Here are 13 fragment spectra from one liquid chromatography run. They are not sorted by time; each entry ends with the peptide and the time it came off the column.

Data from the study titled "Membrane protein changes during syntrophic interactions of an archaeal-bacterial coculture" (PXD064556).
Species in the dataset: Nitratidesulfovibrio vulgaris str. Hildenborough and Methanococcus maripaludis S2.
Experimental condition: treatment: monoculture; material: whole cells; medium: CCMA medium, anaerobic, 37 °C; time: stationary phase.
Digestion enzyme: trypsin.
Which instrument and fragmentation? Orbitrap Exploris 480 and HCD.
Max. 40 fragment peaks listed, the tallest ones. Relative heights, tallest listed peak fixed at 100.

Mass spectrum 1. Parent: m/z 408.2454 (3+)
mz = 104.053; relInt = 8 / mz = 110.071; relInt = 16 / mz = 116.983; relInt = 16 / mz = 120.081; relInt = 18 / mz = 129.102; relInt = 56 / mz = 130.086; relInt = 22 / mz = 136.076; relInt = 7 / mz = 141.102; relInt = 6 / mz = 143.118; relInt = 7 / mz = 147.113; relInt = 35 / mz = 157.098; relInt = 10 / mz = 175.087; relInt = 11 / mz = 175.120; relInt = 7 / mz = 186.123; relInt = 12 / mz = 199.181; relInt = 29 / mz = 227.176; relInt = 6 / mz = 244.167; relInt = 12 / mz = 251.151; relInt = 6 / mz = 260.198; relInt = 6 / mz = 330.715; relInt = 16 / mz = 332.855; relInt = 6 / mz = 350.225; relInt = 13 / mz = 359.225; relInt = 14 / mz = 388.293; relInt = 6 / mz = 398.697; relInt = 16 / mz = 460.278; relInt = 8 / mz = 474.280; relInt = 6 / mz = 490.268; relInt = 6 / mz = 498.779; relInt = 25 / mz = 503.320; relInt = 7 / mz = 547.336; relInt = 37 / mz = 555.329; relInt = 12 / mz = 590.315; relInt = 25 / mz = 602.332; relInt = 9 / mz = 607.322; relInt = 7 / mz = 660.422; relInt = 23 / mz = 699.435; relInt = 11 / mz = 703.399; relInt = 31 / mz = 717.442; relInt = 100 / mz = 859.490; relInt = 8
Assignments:
ion	m/z
y1 +K	147.113
y2 +L	260.198
y3 +K	388.293
y4 +D	503.320
y7 +ENL	859.490
y8++ +H	498.779
y8+++	332.855
b2 +LL	227.176
b5 +HEN	607.322
y1-H2O	129.102
y1-NH3	130.086
y8-NH3++	490.268
a2	199.181
immonium H	110.071
Possible peptides:
* LLHENLDKLK (99%)
tR = 14.5 min

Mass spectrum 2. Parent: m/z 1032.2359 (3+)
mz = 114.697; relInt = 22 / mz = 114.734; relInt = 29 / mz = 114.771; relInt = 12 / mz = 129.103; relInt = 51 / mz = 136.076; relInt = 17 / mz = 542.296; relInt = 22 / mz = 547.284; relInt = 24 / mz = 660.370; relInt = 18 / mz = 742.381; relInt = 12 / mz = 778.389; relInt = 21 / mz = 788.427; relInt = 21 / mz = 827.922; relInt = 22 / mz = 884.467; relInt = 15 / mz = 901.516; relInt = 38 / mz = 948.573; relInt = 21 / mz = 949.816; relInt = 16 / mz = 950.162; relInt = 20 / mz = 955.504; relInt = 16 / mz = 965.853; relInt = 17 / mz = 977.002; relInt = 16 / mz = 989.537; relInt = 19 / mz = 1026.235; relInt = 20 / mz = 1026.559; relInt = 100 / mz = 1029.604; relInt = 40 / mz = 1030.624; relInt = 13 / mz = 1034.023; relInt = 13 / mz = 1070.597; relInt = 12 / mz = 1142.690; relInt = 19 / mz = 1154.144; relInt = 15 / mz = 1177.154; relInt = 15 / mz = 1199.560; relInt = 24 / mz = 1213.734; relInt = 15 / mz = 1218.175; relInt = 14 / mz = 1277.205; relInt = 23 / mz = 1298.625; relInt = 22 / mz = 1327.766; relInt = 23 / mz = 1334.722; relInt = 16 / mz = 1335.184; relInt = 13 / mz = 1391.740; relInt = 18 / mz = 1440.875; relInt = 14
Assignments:
ion	m/z
y6	547.284
y7 +I	660.370
y8 +Q	788.427
y9 +L	901.516
y10 +K	1029.604
y11 +I	1142.690
y12 +A	1213.734
y13 +N	1327.766
y14 +L	1440.875
y18++	948.573
y20++ +ED	1070.597
y22++ +NV	1177.154
y24++ +AE	1277.205
y25++ +D	1334.722
y26++ +N	1391.740
y27+++ +L	965.853
y28+++ +A	989.537
b5	542.296
b7 +AE	742.381
b9 +NV	955.504
b11 +ED	1199.560
b12 +V	1298.625
b14++ +KE	778.389
b15++ +V	827.922
b16++ +L	884.467
b18++ +NA	977.002
b21++ +IKL	1154.144
b22++ +Q	1218.175
y1-H2O	129.103
parent-H2O+++	1026.235
parent-NH3+++	1026.559
Possible peptides:
* KALNDAENVEDVKEVLNAIKLQIGSQGAK (99%)
tR = 40.4 min

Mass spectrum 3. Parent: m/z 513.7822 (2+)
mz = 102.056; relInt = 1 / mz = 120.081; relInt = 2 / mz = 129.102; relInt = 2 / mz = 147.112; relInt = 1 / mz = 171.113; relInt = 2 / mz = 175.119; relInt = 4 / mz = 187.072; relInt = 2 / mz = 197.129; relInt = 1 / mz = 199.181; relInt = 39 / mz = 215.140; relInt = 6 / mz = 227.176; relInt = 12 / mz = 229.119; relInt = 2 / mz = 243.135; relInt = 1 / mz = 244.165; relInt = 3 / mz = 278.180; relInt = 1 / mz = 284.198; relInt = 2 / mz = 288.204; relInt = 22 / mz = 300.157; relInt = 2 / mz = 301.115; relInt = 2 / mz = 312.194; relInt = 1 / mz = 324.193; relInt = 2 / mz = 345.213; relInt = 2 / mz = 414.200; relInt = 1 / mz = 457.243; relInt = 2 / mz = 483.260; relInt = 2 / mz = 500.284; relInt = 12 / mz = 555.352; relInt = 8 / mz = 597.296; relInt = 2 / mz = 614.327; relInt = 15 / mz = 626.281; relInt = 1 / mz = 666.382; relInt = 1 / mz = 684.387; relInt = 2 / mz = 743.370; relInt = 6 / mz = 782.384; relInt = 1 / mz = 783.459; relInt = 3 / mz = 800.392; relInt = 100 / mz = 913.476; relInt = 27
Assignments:
ion	m/z
y1 +R	175.119
y2 +L	288.204
y4 +PD	500.284
y5 +N	614.327
y6 +E	743.370
y7 +G	800.392
y8 +L	913.476
y8++	457.243
b2 +IL	227.176
b3 +G	284.198
y4-NH3	483.260
y5-NH3	597.296
y7-H2O	782.384
a2	199.181
internal LG	171.113
internal GE	187.072
internal DL	229.119
internal LGE	300.157
internal GEN	301.115
internal LGEN	414.200
immonium E	102.056
Possible peptides:
* ILGENPDLR (99%)
tR = 19.0 min

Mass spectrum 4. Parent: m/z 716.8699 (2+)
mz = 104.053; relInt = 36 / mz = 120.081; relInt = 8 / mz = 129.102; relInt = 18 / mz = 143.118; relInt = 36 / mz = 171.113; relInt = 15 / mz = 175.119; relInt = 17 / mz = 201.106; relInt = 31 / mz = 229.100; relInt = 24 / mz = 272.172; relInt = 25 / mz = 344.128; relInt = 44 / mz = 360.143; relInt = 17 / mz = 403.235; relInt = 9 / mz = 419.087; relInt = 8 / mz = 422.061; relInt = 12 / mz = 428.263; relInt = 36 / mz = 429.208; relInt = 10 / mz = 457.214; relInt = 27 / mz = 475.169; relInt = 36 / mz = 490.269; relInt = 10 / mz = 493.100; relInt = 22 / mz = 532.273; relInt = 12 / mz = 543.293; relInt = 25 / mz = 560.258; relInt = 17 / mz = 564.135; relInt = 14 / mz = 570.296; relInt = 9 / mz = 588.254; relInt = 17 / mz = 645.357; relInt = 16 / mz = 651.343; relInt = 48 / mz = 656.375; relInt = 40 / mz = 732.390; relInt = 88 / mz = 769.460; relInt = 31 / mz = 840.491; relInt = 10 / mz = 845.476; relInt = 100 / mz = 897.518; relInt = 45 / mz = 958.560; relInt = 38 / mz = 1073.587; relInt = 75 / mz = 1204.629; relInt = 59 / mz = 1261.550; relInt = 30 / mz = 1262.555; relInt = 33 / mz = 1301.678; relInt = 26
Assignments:
ion	m/z
y1 +R	175.119
y3 +VE	403.235
y4 +E	532.273
y5 +L	645.357
y6 +S	732.390
y7 +I	845.476
y8 +I	958.560
y9 +D	1073.587
y10 +M	1204.629
y11 +P	1301.678
y11++	651.343
b2 +MP	229.100
b3 +M	360.143
b4 +D	475.169
b5 +I	588.254
a2	201.106
a5	560.258
internal PMD	344.128
internal PMDI	457.214
internal PMDII	570.296
immonium M	104.053
Possible peptides:
* MPMDIISLEVER (90%)
tR = 37.7 min

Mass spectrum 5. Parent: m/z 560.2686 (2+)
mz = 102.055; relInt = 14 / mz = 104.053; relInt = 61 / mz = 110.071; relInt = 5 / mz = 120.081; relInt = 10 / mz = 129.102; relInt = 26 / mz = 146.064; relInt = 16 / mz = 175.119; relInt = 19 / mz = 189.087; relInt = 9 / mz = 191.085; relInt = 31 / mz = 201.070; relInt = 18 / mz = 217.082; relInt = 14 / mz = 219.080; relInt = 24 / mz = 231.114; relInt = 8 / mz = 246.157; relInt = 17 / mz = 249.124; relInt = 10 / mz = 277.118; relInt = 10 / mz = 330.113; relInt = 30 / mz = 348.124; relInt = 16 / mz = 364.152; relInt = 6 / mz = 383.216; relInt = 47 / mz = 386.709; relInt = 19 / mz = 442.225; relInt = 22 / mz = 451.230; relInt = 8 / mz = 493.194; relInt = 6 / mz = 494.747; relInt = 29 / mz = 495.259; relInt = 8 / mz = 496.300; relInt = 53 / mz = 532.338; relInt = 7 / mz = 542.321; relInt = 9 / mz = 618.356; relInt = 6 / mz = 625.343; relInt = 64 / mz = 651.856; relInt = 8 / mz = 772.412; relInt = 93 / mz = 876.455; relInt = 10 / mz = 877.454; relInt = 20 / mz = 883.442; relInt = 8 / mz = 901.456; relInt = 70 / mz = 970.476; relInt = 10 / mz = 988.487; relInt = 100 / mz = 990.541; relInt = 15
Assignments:
ion	m/z
y1 +R	175.119
y2 +A	246.157
y3 +H	383.216
y4 +I	496.300
y5 +E	625.343
y6 +F	772.412
y6++	386.709
y7 +E	901.456
y7++	451.230
y8 +S	988.487
y8++	494.747
b2 +MS	219.080
b3 +E	348.124
y7-H2O	883.442
y7-H2O++	442.225
y8-H2O	970.476
b2-H2O	201.070
b3-H2O	330.113
a2	191.085
internal SE-CO	189.087
internal SE	217.082
internal EF-CO	249.124
internal EF	277.118
internal SEF	364.152
internal SEFE	493.194
immonium E	102.055
immonium M	104.053
immonium H	110.071
immonium F	120.081
Possible peptides:
* MSEFEIHAR (99%)
tR = 17.7 min

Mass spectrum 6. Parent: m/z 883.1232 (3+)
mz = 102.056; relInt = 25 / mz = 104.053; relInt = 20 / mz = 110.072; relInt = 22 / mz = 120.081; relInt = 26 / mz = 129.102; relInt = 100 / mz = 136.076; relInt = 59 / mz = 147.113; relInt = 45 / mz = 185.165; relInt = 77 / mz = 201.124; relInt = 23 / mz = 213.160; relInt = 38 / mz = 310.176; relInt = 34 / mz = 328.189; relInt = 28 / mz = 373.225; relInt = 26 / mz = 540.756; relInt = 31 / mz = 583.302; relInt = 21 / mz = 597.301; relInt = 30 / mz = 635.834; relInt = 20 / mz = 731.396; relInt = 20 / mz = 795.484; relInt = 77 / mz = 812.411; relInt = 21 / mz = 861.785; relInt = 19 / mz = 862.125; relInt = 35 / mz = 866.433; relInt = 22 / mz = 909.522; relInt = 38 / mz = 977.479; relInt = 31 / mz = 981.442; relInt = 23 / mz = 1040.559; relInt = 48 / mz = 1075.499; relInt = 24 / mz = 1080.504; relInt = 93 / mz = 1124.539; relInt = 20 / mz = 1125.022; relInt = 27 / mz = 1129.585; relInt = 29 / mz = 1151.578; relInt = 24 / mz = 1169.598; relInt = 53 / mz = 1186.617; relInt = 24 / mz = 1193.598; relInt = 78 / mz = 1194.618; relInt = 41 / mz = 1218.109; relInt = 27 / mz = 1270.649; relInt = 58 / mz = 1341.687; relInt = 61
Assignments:
ion	m/z
y1 +K	147.113
y2 +Y	310.176
y6	795.484
y7 +N	909.522
y8 +M	1040.559
y9 +E	1169.598
y10 +T	1270.649
y10++	635.834
y11 +A	1341.687
y21++	1218.109
y21+++	812.411
b2 +LV	213.160
b3 +D	328.189
b10	1080.504
b10++	540.756
b11 +I	1193.598
b11++	597.301
y1-H2O	129.102
y9-H2O	1151.578
b11-CH4SO	1129.585
a2	185.165
parent-CH4SO+++	861.785
internal PFK	373.225
immonium E	102.056
immonium M	104.053
immonium F	120.081
immonium Y	136.076
parent-CH4SO+++ isotope	862.125
Possible peptides:
* LVDYM[+15.9949]DKGAAIIATEMNPFKLYK (99%)
tR = 38.4 min

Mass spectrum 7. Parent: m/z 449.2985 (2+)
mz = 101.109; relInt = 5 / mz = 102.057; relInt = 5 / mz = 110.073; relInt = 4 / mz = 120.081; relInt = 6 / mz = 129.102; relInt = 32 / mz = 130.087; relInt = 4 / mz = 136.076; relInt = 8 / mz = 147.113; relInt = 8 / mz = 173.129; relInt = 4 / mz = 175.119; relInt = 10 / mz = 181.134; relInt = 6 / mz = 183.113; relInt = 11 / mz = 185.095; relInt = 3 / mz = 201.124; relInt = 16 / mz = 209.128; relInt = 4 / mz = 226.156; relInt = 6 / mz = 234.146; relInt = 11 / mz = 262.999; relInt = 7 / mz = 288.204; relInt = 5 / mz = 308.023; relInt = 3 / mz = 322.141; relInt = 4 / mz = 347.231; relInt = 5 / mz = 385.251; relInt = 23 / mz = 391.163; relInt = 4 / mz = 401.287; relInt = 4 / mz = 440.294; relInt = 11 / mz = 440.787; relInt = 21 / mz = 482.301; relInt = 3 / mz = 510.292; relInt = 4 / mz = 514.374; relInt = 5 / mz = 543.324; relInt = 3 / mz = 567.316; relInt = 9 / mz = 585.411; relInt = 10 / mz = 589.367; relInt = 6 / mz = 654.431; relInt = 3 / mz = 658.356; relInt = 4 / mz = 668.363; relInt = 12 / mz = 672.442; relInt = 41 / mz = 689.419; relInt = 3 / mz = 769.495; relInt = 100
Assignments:
ion	m/z
y1 +R	175.119
y2 +L	288.204
y3 +I	401.287
y4 +I	514.374
y5 +A	585.411
y6 +S	672.442
y7 +P	769.495
y7++	385.251
b2 +KP	226.156
y6-H2O	654.431
b2-NH3	209.128
a1	101.109
parent-H2O++	440.294
parent-NH3++	440.787
internal PSAII	482.301
Possible peptides:
* KPSAIILR (99%)
Probably mixed in: EVTGYISK (2+, m/z 448.74): y1 147.113, y2 234.146, y3 347.231, y4 510.292, y5 567.316, y6 668.363
tR = 13.6 min

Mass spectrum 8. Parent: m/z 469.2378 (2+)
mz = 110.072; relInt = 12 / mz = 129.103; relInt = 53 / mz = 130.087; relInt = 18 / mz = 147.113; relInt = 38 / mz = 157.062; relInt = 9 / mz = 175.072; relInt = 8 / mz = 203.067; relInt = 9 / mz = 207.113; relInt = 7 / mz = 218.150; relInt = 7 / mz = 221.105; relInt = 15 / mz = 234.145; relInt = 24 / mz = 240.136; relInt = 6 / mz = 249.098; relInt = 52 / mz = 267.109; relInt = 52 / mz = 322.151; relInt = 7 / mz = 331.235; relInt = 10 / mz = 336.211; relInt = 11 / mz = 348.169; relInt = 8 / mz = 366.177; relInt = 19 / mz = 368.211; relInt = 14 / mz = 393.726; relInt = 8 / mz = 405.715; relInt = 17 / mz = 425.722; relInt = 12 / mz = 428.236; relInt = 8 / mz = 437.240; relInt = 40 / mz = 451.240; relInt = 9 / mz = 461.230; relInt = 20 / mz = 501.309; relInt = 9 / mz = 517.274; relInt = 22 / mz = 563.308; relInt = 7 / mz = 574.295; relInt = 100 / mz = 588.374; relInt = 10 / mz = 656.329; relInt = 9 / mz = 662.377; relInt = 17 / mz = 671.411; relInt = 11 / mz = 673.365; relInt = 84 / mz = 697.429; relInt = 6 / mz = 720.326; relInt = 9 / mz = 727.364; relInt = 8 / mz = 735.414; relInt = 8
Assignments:
ion	m/z
y1 +K	147.113
y2 +A	218.150
y3 +L	331.235
y5 +EK	588.374
y6 +M[+15.9949]	735.414
y6++	368.211
y7++ +D	425.722
b2 +SD	203.067
b6	720.326
y1-H2O	129.103
y1-NH3	130.087
y6-CH4SO	671.411
y6-CH4SO++	336.211
y7-CH4SO++	393.726
b6-CH4SO	656.329
b7-CH4SO	727.364
a2	175.072
parent-CH4SO++	437.240
Possible peptides:
* SDM[+15.9949]EKLAK (99%)
Probably mixed in: EHVGPASSR (2+, m/z 470.24): b2 267.109, b3 366.177, y5 517.274, y6 574.295, y7 673.365
tR = 7.1 min

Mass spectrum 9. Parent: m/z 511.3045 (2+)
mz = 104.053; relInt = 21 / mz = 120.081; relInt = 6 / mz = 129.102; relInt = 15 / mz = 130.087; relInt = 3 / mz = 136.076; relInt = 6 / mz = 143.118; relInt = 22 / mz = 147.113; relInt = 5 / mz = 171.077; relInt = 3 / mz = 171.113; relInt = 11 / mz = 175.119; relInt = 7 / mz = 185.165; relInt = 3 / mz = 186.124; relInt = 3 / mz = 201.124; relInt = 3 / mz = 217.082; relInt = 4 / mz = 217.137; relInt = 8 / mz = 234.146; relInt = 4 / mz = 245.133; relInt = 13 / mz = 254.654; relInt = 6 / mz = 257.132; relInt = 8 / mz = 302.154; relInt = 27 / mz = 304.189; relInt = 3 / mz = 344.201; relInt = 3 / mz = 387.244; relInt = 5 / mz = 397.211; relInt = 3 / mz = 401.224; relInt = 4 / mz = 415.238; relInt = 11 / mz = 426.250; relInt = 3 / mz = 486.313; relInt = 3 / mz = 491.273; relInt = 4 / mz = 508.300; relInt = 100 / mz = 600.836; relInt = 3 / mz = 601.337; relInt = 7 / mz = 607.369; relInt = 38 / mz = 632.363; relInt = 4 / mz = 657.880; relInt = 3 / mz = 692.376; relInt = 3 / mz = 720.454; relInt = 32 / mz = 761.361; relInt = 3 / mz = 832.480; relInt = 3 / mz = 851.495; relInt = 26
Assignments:
ion	m/z
y1 +R	175.119
y4 +PVH	508.300
y4++	254.654
y5 +V	607.369
y5++	304.189
y6 +L	720.454
y7 +M	851.495
y7++	426.250
b2 +GI	171.113
b3 +M	302.154
b4 +L	415.238
y4-NH3	491.273
a2	143.118
a4	387.244
internal IM-CO	217.137
internal IM	245.133
internal MLV	344.201
immonium M	104.053
Possible peptides:
* GIMLVPVHR (99%)
tR = 22.5 min

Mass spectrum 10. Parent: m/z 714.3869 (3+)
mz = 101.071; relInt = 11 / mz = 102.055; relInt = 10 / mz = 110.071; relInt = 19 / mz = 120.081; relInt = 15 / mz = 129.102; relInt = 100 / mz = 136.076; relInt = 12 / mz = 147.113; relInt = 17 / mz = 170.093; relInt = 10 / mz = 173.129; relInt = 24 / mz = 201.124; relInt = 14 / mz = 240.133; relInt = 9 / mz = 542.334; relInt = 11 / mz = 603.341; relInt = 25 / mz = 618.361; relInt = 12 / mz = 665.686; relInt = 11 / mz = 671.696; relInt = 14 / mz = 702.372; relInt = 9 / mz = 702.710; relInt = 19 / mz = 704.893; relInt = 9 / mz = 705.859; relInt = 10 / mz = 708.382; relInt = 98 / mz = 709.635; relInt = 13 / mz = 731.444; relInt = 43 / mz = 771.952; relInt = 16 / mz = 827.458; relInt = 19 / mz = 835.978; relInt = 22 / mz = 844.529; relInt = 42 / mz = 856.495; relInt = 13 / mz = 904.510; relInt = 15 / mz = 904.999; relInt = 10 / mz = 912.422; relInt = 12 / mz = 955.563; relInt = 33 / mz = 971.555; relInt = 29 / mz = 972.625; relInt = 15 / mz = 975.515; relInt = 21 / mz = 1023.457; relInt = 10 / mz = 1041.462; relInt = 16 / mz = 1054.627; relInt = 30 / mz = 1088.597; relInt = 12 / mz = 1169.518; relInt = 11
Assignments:
ion	m/z
y1 +K	147.113
y5	618.361
y6 +L	731.444
y7 +I	844.529
y8 +K	972.625
y13++	771.952
y14++ +Q	835.978
y15++ +H	904.510
y15+++	603.341
b8	912.422
b9 +E	1041.462
b10 +Q	1169.518
b12++ +KI	705.859
y1-H2O	129.102
y9-NH3++	542.334
y14-NH3++	827.458
b9-H2O	1023.457
a1	102.055
parent-H2O+++	708.382
immonium Q	101.071
immonium H	110.071
immonium F	120.081
Possible peptides:
* EGFHQLEAEQKILDRISK (99%)
Probably mixed in: TVTAIRDVVVIDESKINAKA (3+, m/z 714.75): b2 201.124, b8 856.495, b9 955.563, y9 975.515, b10 1054.627, y10 1088.597
tR = 27.6 min

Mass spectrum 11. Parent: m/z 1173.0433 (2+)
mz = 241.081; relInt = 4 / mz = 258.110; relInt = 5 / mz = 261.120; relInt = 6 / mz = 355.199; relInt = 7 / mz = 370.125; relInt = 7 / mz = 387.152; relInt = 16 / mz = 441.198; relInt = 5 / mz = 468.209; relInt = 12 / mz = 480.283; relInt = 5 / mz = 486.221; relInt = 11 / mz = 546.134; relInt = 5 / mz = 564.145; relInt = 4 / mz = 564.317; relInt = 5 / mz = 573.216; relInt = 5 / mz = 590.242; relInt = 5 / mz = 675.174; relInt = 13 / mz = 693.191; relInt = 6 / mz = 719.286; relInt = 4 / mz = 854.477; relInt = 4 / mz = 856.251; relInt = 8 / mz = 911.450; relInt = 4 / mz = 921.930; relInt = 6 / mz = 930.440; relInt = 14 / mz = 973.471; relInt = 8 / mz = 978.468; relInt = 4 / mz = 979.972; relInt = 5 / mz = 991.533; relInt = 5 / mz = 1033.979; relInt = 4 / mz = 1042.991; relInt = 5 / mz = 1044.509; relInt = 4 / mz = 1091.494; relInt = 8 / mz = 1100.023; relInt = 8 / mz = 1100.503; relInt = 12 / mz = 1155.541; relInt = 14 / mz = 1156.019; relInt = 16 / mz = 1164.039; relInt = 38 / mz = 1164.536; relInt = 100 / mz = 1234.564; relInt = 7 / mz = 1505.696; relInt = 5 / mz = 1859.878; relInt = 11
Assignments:
ion	m/z
y2 +NQ	261.120
y5 +AEE	590.242
y6 +E	719.286
y11	1234.564
y14 +AAE	1505.696
y17 +PEK	1859.878
y17++	930.440
y18++ +V	979.972
b2 +QE	258.110
b3 +E	387.152
b4 +V	486.221
b8	911.450
b18++	978.468
b19++ +E	1042.991
b20++ +N	1100.023
y5-NH3	573.216
y17-NH3++	921.930
y20-NH3++	1100.503
b2-NH3	241.081
b3-NH3	370.125
b4-H2O	468.209
b19-H2O++	1033.979
b20-NH3++	1091.494
parent-H2O++	1164.039
parent-NH3++	1164.536
internal PEK	355.199
Possible peptides:
* QEEVPEKAAESSKNVEAEENQ (99%)
tR = 13.1 min

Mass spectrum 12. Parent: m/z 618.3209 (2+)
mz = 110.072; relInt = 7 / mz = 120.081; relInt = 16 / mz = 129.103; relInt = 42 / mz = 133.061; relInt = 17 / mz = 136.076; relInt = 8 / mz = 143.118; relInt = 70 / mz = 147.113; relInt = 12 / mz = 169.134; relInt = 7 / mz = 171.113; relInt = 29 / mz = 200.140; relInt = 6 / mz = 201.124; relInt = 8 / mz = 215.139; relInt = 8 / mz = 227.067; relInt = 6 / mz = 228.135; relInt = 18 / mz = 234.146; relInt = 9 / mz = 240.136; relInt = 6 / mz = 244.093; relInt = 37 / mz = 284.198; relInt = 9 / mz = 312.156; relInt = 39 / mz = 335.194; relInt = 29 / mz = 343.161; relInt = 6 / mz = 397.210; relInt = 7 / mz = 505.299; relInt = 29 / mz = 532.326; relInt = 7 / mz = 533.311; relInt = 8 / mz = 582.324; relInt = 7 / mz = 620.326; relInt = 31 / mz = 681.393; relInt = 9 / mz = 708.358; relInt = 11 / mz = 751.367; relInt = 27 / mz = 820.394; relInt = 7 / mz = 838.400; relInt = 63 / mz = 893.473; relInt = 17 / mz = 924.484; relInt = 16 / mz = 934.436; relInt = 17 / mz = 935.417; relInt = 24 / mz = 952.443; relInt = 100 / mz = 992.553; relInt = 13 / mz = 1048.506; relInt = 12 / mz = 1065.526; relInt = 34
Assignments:
ion	m/z
y1 +K	147.113
y2 +S	234.146
y3 +T	335.194
y5 +GI	505.299
y6 +D	620.326
y7 +M	751.367
y8 +S	838.400
y9 +N	952.443
y10 +I	1065.526
b2 +GI	171.113
b3 +I	284.198
y1-H2O	129.103
y8-H2O	820.394
y9-H2O	934.436
y9-NH3	935.417
y10-NH3	1048.506
a2	143.118
internal IN-CO	200.140
internal IT	215.139
internal IN	228.135
Possible peptides:
* GIINSMDGITSK (99%)
tR = 26.2 min

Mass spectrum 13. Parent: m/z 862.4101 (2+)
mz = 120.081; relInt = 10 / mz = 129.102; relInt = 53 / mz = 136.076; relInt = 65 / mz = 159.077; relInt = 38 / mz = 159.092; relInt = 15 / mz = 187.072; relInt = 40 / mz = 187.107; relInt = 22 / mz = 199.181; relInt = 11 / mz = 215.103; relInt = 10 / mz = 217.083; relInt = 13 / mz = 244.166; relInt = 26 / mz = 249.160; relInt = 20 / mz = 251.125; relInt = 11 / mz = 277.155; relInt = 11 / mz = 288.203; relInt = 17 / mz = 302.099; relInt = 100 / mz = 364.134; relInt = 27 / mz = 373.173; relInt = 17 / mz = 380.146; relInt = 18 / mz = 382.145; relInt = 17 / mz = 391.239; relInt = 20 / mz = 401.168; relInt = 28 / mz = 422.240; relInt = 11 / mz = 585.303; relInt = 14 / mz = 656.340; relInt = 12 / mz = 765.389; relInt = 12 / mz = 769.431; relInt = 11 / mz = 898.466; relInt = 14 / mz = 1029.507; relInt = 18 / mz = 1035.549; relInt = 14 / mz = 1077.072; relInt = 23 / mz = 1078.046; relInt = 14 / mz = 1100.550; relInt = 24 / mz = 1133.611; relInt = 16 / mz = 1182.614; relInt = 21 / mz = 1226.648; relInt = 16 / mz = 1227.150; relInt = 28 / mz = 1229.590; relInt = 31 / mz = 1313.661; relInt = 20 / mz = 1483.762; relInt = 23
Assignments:
ion	m/z
y4	422.240
y5 +Y	585.303
y6 +A	656.340
y7 +L	769.431
y8 +E	898.466
y9 +M	1029.507
y10 +A	1100.550
y11 +E	1229.590
b3 +MSY	382.145
y1-H2O	129.102
b3-H2O	364.134
immonium F	120.081
immonium Y	136.076
Possible peptides:
* MSYIEAMELAYFGAK (99%)
Probably mixed in: KIGLMFYELINDLR (2+, m/z 862.97): y2 288.203, y8 1035.549, y9 1182.614, y10 1313.661, y12 1483.762
tR = 48.5 min